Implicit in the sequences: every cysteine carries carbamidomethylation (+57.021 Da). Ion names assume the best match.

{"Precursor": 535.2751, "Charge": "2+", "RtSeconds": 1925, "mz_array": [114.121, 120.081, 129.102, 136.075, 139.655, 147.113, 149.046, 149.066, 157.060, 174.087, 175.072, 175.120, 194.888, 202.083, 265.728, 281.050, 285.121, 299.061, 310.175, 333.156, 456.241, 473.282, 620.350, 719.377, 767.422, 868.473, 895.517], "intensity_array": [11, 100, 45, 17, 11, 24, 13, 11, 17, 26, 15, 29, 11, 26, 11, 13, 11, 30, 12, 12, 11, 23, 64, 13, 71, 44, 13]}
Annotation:
120.081 → imm. F
174.087 → a_2
175.120 → y_1
202.083 → b_2
285.121 → b_3-H2O
333.156 → internal FNA
473.282 → y_4
620.350 → y_5
767.422 → y_6
868.473 → y_7
Putative peptide: NSTFFNAIR (high, 99%)
Chemical formula: C48H72N14O14 | Cleavages seen: 5 of 8 | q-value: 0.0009

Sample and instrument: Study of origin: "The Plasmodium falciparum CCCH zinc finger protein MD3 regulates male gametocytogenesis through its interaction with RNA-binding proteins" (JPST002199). Recorded for this sample: organism: Plasmodium falciparum. Enzyme: trypsin. Fragmentation was carried out by HCD.